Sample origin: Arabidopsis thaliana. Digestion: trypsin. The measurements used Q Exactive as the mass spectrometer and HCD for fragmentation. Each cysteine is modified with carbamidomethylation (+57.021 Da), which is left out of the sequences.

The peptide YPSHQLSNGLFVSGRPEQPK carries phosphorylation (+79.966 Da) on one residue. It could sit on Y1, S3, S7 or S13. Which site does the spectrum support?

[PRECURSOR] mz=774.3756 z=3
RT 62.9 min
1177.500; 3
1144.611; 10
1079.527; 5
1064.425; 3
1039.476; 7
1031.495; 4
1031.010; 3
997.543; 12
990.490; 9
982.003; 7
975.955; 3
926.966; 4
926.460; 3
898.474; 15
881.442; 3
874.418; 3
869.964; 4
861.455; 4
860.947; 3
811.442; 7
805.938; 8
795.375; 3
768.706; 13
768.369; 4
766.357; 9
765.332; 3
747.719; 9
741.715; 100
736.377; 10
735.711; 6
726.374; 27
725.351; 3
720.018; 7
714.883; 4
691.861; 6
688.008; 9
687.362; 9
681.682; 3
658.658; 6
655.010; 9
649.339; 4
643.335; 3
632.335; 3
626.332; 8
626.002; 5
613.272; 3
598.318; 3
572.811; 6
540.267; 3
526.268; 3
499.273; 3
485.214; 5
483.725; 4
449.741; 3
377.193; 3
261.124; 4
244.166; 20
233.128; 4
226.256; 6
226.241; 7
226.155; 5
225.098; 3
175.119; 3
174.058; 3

The peptide is YPSHQLS[Phospho]NGLFVSGRPEQPK, with the modification on S7. b4 at 485.214 and b5 at 613.272 can be matched with the modification on S7, but not with it on S3. Supporting ion data: b2 at 261.124, b4 at 485.214 and y19^2 at 1079.527. Fit: S7, not Y1. Ion(s) y8 at 898.474, y9 at 997.543 and y10 at 1144.611: match for S7, no match for S13.

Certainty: firm
Matched peaks: 225.098 [internal-SH], 226.155 [y2-18], 233.128 [a2], 244.166 [y2], 261.124 [b2], 449.741 [y8^2], 483.725 [b9-98^2], 485.214 [b4], 499.273 [y9^2], 540.267 [b10-98^2], 572.811 [y10^2], 598.318 [y5], 613.272 [b5], 658.658 [y17^3], 714.883 [y13^2], 720.018 [y19^3], 741.715 [precursor-98^3], 768.369 [precursor-18^3], 768.706 [precursor-17^3], 795.375 [b7-98], 805.938 [y15-98^2], 811.442 [y7], 869.964 [y16-98^2], 881.442 [y8-17], 898.474 [y8], 926.460 [b17-98^2], 926.966 [b17-98^2 iso1], 982.003 [y18-98^2], 990.490 [b18-98^2], 997.543 [y9], 1031.010 [y18^2], 1039.476 [b18^2], 1064.425 [b9], 1079.527 [y19^2], 1144.611 [y10], 1177.500 [b10]